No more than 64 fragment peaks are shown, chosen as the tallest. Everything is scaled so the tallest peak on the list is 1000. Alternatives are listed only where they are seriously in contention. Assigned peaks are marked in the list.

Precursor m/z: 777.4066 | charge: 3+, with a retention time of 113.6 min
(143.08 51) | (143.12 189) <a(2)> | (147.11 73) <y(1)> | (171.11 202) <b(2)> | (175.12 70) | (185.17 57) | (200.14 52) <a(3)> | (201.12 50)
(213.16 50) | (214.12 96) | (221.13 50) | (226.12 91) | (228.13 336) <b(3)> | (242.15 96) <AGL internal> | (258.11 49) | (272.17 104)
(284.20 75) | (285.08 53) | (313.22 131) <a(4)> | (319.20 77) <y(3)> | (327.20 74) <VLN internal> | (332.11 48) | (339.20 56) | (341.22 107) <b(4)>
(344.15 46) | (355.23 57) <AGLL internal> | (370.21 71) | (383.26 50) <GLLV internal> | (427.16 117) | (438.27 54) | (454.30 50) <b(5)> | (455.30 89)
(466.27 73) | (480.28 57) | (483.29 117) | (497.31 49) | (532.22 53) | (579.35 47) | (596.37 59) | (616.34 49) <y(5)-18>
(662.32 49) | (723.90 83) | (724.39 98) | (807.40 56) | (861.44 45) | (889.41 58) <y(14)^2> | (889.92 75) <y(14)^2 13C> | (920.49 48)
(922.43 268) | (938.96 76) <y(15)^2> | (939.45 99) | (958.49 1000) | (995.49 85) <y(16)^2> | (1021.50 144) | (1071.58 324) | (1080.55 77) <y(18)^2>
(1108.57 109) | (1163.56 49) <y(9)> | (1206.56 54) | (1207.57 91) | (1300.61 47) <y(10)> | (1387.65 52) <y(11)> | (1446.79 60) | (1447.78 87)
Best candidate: VAGLLVLNYSHDYNHW[+15.9949]LATK
Assignment confidence: 60%
Other possibilities: VAGLLVLNYSHDYNH[+15.9949]WLATK, 5%
Same sequence; the site is what is uncertain.
Observed mass: 2329.198 Da

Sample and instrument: Material from Rattus norvegicus was analysed. Recorded for this sample: strain: Sprague-Dawley; material: liver; treatment: disulfiram; dose: 100 mg/kg body weight; medium: standard diet; time: 12 weeks. Proteins were subjected to digestion with trypsin. The measurements used Q Exactive as the mass spectrometer and HCD for fragmentation.